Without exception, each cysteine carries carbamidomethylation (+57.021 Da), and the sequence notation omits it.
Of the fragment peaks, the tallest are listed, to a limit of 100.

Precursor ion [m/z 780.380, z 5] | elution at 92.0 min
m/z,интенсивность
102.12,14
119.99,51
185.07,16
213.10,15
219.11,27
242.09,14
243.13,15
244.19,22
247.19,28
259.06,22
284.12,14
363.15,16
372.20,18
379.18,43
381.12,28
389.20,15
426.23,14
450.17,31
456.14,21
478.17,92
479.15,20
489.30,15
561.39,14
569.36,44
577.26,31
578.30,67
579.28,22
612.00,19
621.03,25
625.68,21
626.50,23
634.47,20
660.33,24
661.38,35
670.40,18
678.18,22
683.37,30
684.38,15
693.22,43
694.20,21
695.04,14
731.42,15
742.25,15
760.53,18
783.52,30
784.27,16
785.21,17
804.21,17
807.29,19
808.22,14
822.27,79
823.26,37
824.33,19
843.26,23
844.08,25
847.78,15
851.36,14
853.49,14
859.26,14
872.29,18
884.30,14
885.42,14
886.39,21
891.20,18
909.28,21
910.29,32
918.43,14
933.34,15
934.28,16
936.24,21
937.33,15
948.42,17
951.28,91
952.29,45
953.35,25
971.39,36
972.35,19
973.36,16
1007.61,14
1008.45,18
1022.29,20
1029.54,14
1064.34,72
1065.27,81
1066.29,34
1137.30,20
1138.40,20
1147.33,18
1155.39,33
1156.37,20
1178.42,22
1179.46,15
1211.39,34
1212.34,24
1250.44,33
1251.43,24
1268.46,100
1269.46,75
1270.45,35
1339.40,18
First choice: VFINICHSPSIPPPADVTEEELLQM(+15.99)LEEDQAGFR
Confidence: 99%
Not ruled out: nothing close
Chemical formula: C171H265N43O57S2
Matched intensity: 44%
Backbone bonds with an ion: 16 of 33
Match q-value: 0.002
Protein match: PIH1 domain-containing protein 1 (PIH1D1, Q9NWS0)
Stretches of unproven order: V1-H7, P9-S10, P13-E20, G32-R34
Peaks accounted for:
379.18  y3+ +GFR
450.17  y4+ +A
578.30  y5+ +Q
693.22  y6+ +D
822.27  y7+ +E
951.28  y8+ +E
1064.34  y9+ +L
1211.39  y10+ +M(+15.99)
1339.40  y11+ +Q
670.40  y11++
783.52  y13++ +LL
847.78  y14++ +E
884.30  b7+
971.39  b8+ +S
1155.39  b10+ +PS
1268.46  b11+ +I
683.37  b12++ +P
804.21  y7-H2O+
933.34  y8-H2O+
934.28  y8-NH3+
456.14  b4-H2O+
219.11  a2+
119.99  imm F
579.28  y5+ isotope
694.20  y6+ isotope
823.26  y7+ isotope
952.29  y8+ isotope
972.35  b8+ isotope
1156.37  b10+ isotope
1212.34  y10+ isotope
1269.46  b11+ isotope

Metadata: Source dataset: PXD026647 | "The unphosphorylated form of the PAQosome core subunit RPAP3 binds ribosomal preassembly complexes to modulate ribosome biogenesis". Derived from Homo sapiens. Recorded for this sample: strain: HEK293T; material: cells; extract: anti-FLAG affinity purification. Proteins were digested with trypsin. Spectra were acquired on Orbitrap Fusion. Low-resolution MS/MS; allow 0.5 m/z on fragment masses.